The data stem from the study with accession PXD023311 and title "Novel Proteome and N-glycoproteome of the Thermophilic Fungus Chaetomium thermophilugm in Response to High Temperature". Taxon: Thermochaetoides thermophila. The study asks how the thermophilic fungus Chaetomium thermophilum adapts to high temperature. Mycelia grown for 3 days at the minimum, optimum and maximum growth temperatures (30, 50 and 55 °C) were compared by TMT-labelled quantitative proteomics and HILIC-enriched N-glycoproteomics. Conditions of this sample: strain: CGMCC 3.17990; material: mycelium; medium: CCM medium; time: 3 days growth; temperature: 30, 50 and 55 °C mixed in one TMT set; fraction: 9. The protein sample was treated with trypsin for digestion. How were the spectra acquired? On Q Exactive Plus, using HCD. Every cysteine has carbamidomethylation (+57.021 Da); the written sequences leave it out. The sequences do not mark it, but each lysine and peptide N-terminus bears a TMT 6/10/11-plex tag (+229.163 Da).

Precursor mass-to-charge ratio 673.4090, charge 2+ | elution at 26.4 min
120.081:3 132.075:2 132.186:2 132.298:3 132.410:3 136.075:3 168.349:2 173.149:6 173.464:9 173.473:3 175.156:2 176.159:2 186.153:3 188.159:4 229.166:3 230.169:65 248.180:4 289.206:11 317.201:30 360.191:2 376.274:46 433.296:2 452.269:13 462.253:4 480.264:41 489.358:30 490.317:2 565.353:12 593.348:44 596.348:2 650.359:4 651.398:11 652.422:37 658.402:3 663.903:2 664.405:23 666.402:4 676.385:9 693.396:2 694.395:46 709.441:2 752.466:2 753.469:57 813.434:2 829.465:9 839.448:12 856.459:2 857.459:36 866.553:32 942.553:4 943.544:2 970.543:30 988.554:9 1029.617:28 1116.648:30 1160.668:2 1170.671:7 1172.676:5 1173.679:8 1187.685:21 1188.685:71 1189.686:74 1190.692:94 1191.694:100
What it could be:
  SYLTYLK (confidence 0.99)
Molecular formula: C59[13C]8H106N10[15N]2O16
Theoretical neutral mass: 1344.8059 Da
Error: -1.8 ppm
Explained intensity: 55%
Cleavages seen: 6 of 6
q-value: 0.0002
Protein's organism: Chaetomium thermophilum
Residues the ladder does not order: none
Annotation:
120.081 3 ?
132.075 2 ?
132.186 2 ?
132.298 3 ?
132.410 3 ?
136.075 3 Imm-Y
168.349 2 ?
173.149 6 ?
173.464 9 ?
173.473 3 ?
175.156 2 ?
176.159 2 ?
186.153 3 ?
188.159 4 ?
229.166 3 ?
230.169 65 tag ion
248.180 4 ?
289.206 11 a1+
317.201 30 b1+
360.191 2 ?
376.274 46 y1+
433.296 2 ?
452.269 13 a2+
462.253 4 b2-H2O+
480.264 41 b2+
489.358 30 y2+
490.317 2 ?
565.353 12 a3+
593.348 44 b3+
596.348 2 ?
650.359 4 ?
651.398 11 ?
652.422 37 y3+
658.402 3 ?
663.903 2 ?
664.405 23 precursor-H2O++
666.402 4 a4+
676.385 9 b4-H2O+
693.396 2 ?
694.395 46 b4+
709.441 2 ?
752.466 2 ?
753.469 57 y4+
813.434 2 ?
829.465 9 a5+
839.448 12 b5-H2O+
856.459 2 ?
857.459 36 b5+
866.553 32 y5+
942.553 4 a6+
943.544 2 ?
970.543 30 b6+
988.554 9 ?
1029.617 28 y6+
1116.648 30 ?
1160.668 2 ?
1170.671 7 ?
1172.676 5 ?
1173.679 8 ?
1187.685 21 ?
1188.685 71 ?
1189.686 74 ?
1190.692 94 ?
1191.694 100 ?